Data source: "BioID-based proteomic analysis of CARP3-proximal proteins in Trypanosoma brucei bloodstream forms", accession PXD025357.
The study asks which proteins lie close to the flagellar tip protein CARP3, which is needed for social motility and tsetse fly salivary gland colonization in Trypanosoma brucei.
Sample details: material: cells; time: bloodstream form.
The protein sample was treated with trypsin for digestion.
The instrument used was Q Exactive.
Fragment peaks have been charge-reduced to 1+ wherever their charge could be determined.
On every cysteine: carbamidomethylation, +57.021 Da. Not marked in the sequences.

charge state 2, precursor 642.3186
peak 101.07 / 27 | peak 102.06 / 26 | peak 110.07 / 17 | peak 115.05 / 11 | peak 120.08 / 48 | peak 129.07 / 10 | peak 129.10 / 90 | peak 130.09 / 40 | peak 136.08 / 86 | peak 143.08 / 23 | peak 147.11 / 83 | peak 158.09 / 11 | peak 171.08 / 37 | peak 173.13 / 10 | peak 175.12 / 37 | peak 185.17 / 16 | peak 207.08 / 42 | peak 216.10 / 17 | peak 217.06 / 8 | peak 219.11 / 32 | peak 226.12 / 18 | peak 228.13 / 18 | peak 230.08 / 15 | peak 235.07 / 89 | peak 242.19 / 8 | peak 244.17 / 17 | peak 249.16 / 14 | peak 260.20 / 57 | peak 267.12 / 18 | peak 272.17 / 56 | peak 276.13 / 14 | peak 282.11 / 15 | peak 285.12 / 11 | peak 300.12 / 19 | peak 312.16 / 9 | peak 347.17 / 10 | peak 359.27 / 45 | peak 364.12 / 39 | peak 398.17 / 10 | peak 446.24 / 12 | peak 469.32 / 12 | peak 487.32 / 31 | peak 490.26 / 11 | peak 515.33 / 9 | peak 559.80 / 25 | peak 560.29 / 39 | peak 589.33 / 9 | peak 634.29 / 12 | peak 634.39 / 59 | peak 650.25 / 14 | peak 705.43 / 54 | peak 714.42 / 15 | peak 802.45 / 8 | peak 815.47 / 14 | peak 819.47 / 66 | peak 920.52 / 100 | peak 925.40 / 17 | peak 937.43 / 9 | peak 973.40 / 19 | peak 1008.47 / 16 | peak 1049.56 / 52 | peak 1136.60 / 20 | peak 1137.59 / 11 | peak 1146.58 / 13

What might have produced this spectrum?
M[Oxidation]SETNAFQVLK
Match confidence: confident

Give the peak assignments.
101.07 is imm Q | 102.06 is imm E | 120.08 is imm F | 129.10 is y1-H2O | 130.09 is y1-NH3 | 147.11 is y1 | 171.08 is b2-CH4SO | 207.08 is a2 | 216.10 is internal TN | 217.06 is b2-H2O | 219.11 is internal AF | 228.13 is internal QV | 235.07 is b2 | 242.19 is y2-H2O | 260.20 is y2 | 276.13 is internal FQ | 300.12 is b3-CH4SO | 347.17 is internal AFQ | 359.27 is y3 | 364.12 is b3 | 446.24 is internal AFQV | 469.32 is y4-H2O | 487.32 is y4 | 559.80 is y10-H2O^2 | 560.29 is y10-NH3^2 | 634.39 is y5 | 650.25 is b6 | 705.43 is y6 | 802.45 is y7-NH3 | 819.47 is y7 | 920.52 is y8 | 1049.56 is y9 | 1136.60 is y10